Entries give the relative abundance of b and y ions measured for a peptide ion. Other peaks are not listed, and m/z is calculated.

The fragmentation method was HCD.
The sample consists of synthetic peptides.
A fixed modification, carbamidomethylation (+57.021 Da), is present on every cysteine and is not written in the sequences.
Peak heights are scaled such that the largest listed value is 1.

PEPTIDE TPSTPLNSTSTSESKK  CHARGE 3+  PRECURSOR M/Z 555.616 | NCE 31
639.830 (1.00) y12^2
766.394 (0.87) y7
679.362 (0.46) y6
578.314 (0.34) y5
199.108 (0.32) b2
733.870 (0.27) y14^2
867.442 (0.26) y8
597.324 (0.25) b6
954.474 (0.21) y9
690.354 (0.20) y13^2
1068.517 (0.17) y10
362.240 (0.15) y3
387.187 (0.15) b4
711.367 (0.15) b7
383.701 (0.13) y7^2
434.225 (0.12) y8^2
340.185 (0.11) y6^2
477.741 (0.11) y9^2
484.240 (0.11) b5
782.397 (0.11) y15^2
147.113 (0.10) y1
286.140 (0.10) b3
534.762 (0.10) y10^2
491.282 (0.09) y4
275.208 (0.06) y2
1278.654 (0.06) y12
591.304 (0.05) y11^2
798.399 (0.05) b8
289.661 (0.03) y5^2
1181.601 (0.03) y11
899.447 (0.01) b9

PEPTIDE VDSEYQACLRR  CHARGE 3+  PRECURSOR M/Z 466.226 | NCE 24
591.788 (1.00) y9^2
649.301 (0.95) y10^2
483.751 (0.16) y7^2
215.103 (0.13) b2
548.272 (0.07) y8^2
402.219 (0.02) y6^2
175.119 (0.01) y1

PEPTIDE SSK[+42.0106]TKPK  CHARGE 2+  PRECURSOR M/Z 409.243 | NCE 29
244.166 (1.00) y2
473.308 (0.71) y4
643.414 (0.68) y5
147.113 (0.62) y1
365.727 (0.56) y6^2
322.211 (0.44) y5^2
175.071 (0.28) b2
372.261 (0.20) y3
730.446 (0.16) y6
345.177 (0.15) b3
446.225 (0.06) b4

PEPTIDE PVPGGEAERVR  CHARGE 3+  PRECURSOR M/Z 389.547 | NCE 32
485.757 (1.00) y9^2
437.230 (0.29) y8^2
175.119 (0.17) y1
197.128 (0.09) b2
315.688 (0.08) y5^2
873.454 (0.08) y8
408.720 (0.05) y7^2
274.187 (0.04) y2
535.291 (0.04) y10^2
447.227 (0.03) b9^2
630.368 (0.03) y5
430.288 (0.02) y3
816.432 (0.02) y7

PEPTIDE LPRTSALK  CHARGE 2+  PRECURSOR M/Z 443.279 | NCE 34
626.362 (1.00) b6
147.113 (0.60) y1
739.446 (0.39) b7
555.325 (0.31) b5
260.197 (0.18) y2
260.160 (0.09) y5^2
468.293 (0.04) b4
331.234 (0.03) y3
211.144 (0.02) b2
418.266 (0.02) y4
519.314 (0.02) y5

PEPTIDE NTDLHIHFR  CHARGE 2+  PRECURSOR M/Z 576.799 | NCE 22
459.246 (1.00) y3
709.389 (0.91) y5
469.254 (0.72) y7^2
411.740 (0.62) y6^2
572.330 (0.62) y4
694.352 (0.60) b6
581.268 (0.47) b5
937.500 (0.45) y7
331.125 (0.30) b3
216.098 (0.29) b2
822.473 (0.28) y6
322.187 (0.24) y2
519.778 (0.22) y8^2

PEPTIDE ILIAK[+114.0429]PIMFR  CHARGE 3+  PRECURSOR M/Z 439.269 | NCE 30
663.365 (1.00) y5
227.175 (0.25) b2
453.228 (0.22) y3
976.540 (0.11) y7
905.503 (0.09) y6
332.186 (0.08) y5^2
566.312 (0.08) y4
175.119 (0.07) y1
322.187 (0.06) y2
488.773 (0.05) y7^2
545.315 (0.04) y8^2
340.259 (0.02) b3
411.297 (0.02) b4

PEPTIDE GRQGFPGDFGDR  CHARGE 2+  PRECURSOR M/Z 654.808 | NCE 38
494.236 (1.00) y4
815.379 (0.86) b8
175.119 (0.79) y1
763.337 (0.60) y7
967.427 (0.26) y9
546.278 (0.25) b5
214.130 (0.23) b2
1134.496 (0.22) b11
382.172 (0.18) y7^2
666.284 (0.10) y6
1095.485 (0.10) y10
342.188 (0.07) b3
910.405 (0.07) y8
347.167 (0.05) y3
609.263 (0.05) y5
399.210 (0.04) b4
700.353 (0.04) b7
962.448 (0.04) b9
408.193 (0.03) b8^2
1019.469 (0.03) b10
290.146 (0.02) y2
626.297 (0.02) y11^2
643.331 (0.02) b6

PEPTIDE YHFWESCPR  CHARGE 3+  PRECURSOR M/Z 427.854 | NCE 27
519.234 (1.00) y4
272.172 (0.87) y2
301.130 (0.48) b2
448.198 (0.45) b3
432.202 (0.37) y3
634.277 (0.22) b4
175.119 (0.19) y1
763.320 (0.13) b5
648.277 (0.11) y5
317.642 (0.08) b4^2
136.589 (0.05) y2^2
260.121 (0.05) y4^2
834.356 (0.05) y6
216.605 (0.04) y3^2
425.680 (0.04) b6^2
382.164 (0.03) b5^2
850.352 (0.03) b6

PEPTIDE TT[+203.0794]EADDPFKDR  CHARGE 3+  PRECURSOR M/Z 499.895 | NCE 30
662.362 (1.00) y5
546.751 (0.42) y9^2
1092.496 (0.38) y9
963.453 (0.34) y8
892.416 (0.28) y7
777.389 (0.23) y6
482.230 (0.22) y8^2
331.685 (0.19) y5^2
175.119 (0.12) y1
290.146 (0.08) y2
389.198 (0.07) y6^2
418.241 (0.06) y3
565.309 (0.05) y4
446.712 (0.04) y7^2

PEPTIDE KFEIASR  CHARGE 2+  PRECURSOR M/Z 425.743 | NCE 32
722.383 (1.00) y6
575.315 (0.70) y5
446.272 (0.31) y4
333.188 (0.12) y3
175.119 (0.09) y1
276.171 (0.04) b2
262.151 (0.03) y2
405.213 (0.02) b3

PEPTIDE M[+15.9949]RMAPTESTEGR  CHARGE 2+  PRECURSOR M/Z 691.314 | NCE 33
232.140 (1.00) y2
876.406 (0.80) y8
1078.483 (0.60) y10
549.263 (0.40) y5
947.443 (0.40) y9
1150.487 (0.20) b10

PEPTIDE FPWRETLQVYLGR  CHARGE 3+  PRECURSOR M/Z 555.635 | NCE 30
508.288 (1.00) y4
759.415 (0.89) y12^2
710.888 (0.79) y11^2
607.356 (0.77) y5
735.415 (0.40) y6
345.224 (0.36) y3
529.775 (0.22) b8^2
930.483 (0.21) b7
1058.542 (0.21) b8
232.140 (0.19) y2
175.119 (0.17) y1
817.399 (0.09) b6
245.128 (0.06) b2
254.648 (0.05) y4^2
617.849 (0.05) y10^2
409.203 (0.04) b6^2
465.745 (0.04) b7^2
1157.610 (0.04) b9
848.499 (0.03) y7